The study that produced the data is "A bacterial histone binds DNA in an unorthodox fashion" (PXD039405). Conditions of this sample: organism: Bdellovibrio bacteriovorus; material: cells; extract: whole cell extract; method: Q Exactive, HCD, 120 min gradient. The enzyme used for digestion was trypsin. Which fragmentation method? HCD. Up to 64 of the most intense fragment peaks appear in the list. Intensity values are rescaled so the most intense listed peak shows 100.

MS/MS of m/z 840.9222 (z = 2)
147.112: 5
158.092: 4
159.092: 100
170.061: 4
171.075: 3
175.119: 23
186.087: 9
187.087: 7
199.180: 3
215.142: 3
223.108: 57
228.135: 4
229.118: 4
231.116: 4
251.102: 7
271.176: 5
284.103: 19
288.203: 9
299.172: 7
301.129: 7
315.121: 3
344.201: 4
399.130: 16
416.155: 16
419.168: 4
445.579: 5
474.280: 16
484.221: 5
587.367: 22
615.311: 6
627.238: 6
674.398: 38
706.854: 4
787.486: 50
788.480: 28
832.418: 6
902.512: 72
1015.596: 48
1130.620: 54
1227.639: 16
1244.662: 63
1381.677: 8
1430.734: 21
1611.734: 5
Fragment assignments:
159.092  W immonium
902.512  y7
1244.662  y10
223.108  a2
1130.620  y9
787.486  y6
1015.596  y8
674.398  y5
175.119  y1
587.367  y4
1430.734  y11
1227.639  y10-NH3
474.280  y3
416.155  int. WND
288.203  y2
301.129  int. WN
251.102  b2
832.418  prec-NH3++
271.176  y2-NH3
158.092  y1-NH3
229.118  int. DL
419.168  b3-H2O
Best candidate: SYWNDLDLSLWLR
Confidence: 99%
Calculated mass: 1679.8308 Da; Explained intensity: 80%; Backbone bonds with an ion: 11 of 12; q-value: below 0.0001; Residues the ladder does not order: S1-Y2